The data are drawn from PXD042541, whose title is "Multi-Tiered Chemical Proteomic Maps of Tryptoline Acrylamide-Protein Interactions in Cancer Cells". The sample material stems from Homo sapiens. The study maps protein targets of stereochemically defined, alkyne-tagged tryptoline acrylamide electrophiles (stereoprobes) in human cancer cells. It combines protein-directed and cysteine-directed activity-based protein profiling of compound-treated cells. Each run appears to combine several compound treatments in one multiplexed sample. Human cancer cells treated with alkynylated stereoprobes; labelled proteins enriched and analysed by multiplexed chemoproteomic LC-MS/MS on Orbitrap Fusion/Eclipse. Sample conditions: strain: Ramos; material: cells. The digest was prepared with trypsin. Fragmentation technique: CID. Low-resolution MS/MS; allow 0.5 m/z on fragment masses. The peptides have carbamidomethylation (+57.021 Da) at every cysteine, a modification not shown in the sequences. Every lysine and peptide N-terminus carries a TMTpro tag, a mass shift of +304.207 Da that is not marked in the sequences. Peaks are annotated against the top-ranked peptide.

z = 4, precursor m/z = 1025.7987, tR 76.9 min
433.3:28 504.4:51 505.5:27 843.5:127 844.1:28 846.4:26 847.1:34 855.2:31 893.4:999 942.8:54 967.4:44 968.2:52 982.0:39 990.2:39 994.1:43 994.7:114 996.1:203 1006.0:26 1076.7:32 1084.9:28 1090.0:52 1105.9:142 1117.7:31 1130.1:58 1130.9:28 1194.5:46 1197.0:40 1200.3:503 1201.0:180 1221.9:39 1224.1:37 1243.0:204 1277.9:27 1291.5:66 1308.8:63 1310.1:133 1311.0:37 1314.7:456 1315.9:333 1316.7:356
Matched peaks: none
Rank 1: unknown